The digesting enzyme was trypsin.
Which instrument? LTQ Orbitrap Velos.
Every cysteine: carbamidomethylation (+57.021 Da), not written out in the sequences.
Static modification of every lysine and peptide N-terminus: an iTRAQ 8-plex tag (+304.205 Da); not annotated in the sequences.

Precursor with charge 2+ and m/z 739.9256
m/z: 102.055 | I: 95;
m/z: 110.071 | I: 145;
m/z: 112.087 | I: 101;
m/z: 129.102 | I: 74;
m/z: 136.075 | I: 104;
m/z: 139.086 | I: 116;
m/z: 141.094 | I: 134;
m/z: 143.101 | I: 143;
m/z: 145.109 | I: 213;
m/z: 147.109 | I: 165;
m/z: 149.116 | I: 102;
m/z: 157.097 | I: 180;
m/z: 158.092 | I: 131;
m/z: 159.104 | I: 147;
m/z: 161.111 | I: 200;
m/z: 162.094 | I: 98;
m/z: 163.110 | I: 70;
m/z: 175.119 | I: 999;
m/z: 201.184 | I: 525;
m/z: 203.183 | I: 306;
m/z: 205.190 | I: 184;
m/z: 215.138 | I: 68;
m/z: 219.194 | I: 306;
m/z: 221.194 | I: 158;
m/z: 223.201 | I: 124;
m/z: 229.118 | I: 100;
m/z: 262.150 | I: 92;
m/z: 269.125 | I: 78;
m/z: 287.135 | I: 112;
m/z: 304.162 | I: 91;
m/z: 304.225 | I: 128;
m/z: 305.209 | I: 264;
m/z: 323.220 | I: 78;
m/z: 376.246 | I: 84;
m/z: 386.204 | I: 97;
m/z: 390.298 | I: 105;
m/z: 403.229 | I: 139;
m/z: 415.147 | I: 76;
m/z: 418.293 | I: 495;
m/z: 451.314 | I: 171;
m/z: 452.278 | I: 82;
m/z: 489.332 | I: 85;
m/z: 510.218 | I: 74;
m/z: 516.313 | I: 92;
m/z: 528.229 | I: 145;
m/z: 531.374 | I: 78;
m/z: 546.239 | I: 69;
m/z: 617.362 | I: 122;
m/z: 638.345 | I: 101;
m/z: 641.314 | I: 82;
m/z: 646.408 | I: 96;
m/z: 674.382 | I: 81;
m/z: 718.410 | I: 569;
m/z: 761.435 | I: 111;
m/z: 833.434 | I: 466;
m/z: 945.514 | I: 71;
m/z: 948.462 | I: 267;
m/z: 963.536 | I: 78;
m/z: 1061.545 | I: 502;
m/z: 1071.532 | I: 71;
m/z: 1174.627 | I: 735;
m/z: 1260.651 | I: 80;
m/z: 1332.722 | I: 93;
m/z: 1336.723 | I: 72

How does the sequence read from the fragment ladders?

The precursor's neutral mass is 1477.837 Da, given m/z 739.9256 and charge 2+.

y series read C-terminus first; origin at water plus a proton (19.018):
y1 175.119: +156.101 = R
y2 304.162: +129.043 = E
y3 403.229: +99.067 = V
y4 516.313: +113.084 = L/I
y5 617.362: +101.049 = T
y6 718.410: +101.048 = T
y7 833.434: +115.024 = D
y8 948.462: +115.028 = D
y9 1061.545: +113.083 = L/I
Between the last y ion and the whole peptide (MH+): 417.30 = L/I with the terminal +304.21

b ions read from the N-terminal end; the starting point is a proton (1.007):
b1 418.293: +417.286 = L/I with the terminal +304.21
b3 646.408: +228.115 = maybe D + L/I, or E + V; order not shown
b4 761.435: +115.027 = D
b6 963.536: +202.101 = maybe T + T

The matched peptide is ILDDTTIVER, calculated mass 1477.829 Da. Caveat: nothing in these steps tells L from I.

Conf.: 0.99
Assigned peaks:
- 175.12: y1
- 304.16: y2
- 403.23: y3
- 516.31: y4
- 617.36: y5
- 718.41: y6
- 833.43: y7
- 948.46: y8
- 1061.55: y9
- 418.29: b1
- 646.41: b3
- 761.44: b4
- 963.54: b6
- 158.09: y1-NH3
- 287.14: y2-NH3
- 386.20: y3-NH3
- 945.51: b6-H2O
- 390.30: a1
- 215.14: int TI
- 229.12: int LD
- 102.06: immonium E
- 112.09: immonium R-NH3